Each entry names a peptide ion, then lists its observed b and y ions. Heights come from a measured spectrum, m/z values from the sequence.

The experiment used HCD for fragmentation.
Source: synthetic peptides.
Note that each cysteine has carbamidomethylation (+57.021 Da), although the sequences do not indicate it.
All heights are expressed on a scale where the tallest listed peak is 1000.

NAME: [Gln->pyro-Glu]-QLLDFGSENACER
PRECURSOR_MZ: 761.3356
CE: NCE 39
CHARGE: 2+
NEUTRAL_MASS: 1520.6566
ProductMz       int assignment
-----------------------------
 175.1190       340        y1
 225.1234        70        b2
 304.1616       120        y2
 338.2074       350        b3
 453.2344       280        b4
 464.1922       200        y3
 535.2293       220        y4
 649.2722       340        y5
 657.3243        10        b6
 778.3148       210        y6
 865.3469       310        y7
 922.3683      1000        y8
1069.4368       250        y9
1184.4636       130       y10
//

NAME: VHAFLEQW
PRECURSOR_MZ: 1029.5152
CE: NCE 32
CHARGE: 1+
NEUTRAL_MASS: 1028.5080
ProductMz       int assignment
-----------------------------
 205.0972        70        y1
 237.1346       600        b2
 308.1717      1000        b3
 333.1557        70        y2
 455.2401       500        b4
 568.3242       330        b5
 697.3668       360        b6
 825.4254       260        b7
 930.4468        60        y7
//

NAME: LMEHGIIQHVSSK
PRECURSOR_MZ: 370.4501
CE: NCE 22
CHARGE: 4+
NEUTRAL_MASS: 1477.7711
ProductMz       int assignment
-----------------------------
 147.1128        30        y1
 234.1448        20        y2
 245.1318        10        b2
 256.1203        10    b4(2+)
 279.1557        30    y5(2+)
 284.6310        10    b5(2+)
 321.1768       100        y3
 343.1850        10    y6(2+)
 353.8517        20    b9(3+)
 369.2086       170   y10(3+)
 399.7271        60    y7(2+)
 412.2228       160   y11(3+)
 420.2453        80        y4
 455.9030      1000   y12(3+)
 484.7798       130    y9(2+)
 530.2739        20    b9(2+)
 553.3093       200   y10(2+)
 557.3042        90        y5
 568.2548        40        b5
 617.8306        40   y11(2+)
 681.3389        30        b6
 685.3628        30        y6
 798.4468        20        y7
 968.5524        10        y9
//

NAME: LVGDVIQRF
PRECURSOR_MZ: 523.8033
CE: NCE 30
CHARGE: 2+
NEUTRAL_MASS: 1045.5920
ProductMz       int assignment
-----------------------------
 166.0863       310        y1
 213.1598       330        b2
 270.1812        30        b3
 322.1874        40        y2
 385.2082        70        b4
 450.2459        90        y3
 467.2613        20    y8(2+)
 484.2766        20        b5
 563.3300       170        y4
 662.3984       150        y5
 777.4254        50        y6
 834.4468      1000        y7
 933.5153       110        y8
//

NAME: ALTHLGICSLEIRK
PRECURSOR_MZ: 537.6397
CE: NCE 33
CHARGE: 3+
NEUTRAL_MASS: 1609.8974
ProductMz       int assignment
-----------------------------
 147.1128       165        y1
 185.1284       330        b2
 273.1739        33    y4(2+)
 286.1761       220        b3
 303.2139        88        y2
 329.7159       132    y5(2+)
 353.7159        22    b7(2+)
 373.2320       132    y6(2+)
 416.2980       461        y3
 423.2350       165        b4
 433.7313        44    b8(2+)
 453.2473       341    y7(2+)
 509.7893        66    y8(2+)
 536.3191       308        b5
 538.3000       637    y9(2+)
 545.3406      1000        y4
 593.3406       439        b6
 594.8421       330   y10(2+)
 654.8527        55   b12(2+)
 658.4246       517        y5
 663.3715       450   y11(2+)
 706.4246       428        b7
 713.8954       583   y12(2+)
 732.9032        22   b13(2+)
 745.4567       769        y6
 770.4374        77   y13(2+)
 866.4553        77        b8
 905.4873       352        y7
 953.4873       121        b9
1018.5714        33        y8
1075.5929       231        y9
1188.6769       132       y10
//

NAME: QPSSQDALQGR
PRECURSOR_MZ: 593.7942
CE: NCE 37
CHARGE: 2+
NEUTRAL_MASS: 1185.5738
ProductMz       int assignment
-----------------------------
 175.1190       210        y1
 226.1186        40        b2
 232.1404       490        y2
 360.1990       460        y3
 400.1827        40        b4
 473.2831       390        y4
 528.2413        10        b5
 529.7649        30   y10(2+)
 544.3202      1000        y5
 659.3471       950        y6
 787.4057       300        y7
 874.4377       280        y8
 961.4697       900        y9
1012.4694        20       b10
1058.5225        70       y10
//

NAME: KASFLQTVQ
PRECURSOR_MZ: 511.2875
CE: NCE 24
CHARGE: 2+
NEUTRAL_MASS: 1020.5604
ProductMz       int assignment
-----------------------------
 147.0764      1000        y1
 200.1394        20        b2
 246.1448       130        y2
 287.1714        20        b3
 338.1949        20    b6(2+)
 347.1925        60        y3
 388.7187       100    b7(2+)
 434.2398        40        b4
 438.2529        20    b8(2+)
 475.2511        60        y4
 547.3239        90        b5
 588.3351        30        y5
 675.3824       140        b6
 776.4301       240        b7
 875.4985       800        b8
//

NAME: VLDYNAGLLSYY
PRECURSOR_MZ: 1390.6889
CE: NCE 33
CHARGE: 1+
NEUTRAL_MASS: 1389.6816
ProductMz       int assignment
-----------------------------
 182.0812        65        y1
 213.1598       258        b2
 328.1867      1000        b3
 345.1445       274        y2
 432.1765        65        y3
 491.2500       387        b4
 545.2606        65        y4
 605.2930       339        b5
 676.3301       758        b6
 733.3515      1000        b7
 786.4033        65        y7
 846.4356       774        b8
 959.5197       177        b9
1046.5516        97       b10
//

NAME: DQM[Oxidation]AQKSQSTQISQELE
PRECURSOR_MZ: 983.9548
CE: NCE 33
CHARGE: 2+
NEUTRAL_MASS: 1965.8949
ProductMz       int assignment
-----------------------------
 148.0604       600        y1
 244.0928       750        b2
 261.1445       520        y2
 390.1871       190        y3
 391.1282      1000        b3
 462.1653       600        b4
 467.2084        70    b8(2+)
 510.7244       120    b9(2+)
 518.2457       140        y4
 561.2482        60   b10(2+)
 590.2239       560        b5
 605.2777       150        y5
 625.2775       420   b11(2+)
 681.8195       350   b12(2+)
 718.3188       180        b6
 725.3356       110   b13(2+)
 789.3649        50   b14(2+)
 805.3509       300        b7
 846.4203        40        y7
 853.8862       190   b15(2+)
 933.4095       520        b8
1020.4415       200        b9
1121.4891       210       b10
1249.5477       320       b11
1362.6318       320       b12
1377.6857        70       y12
1449.6638        70       b13
//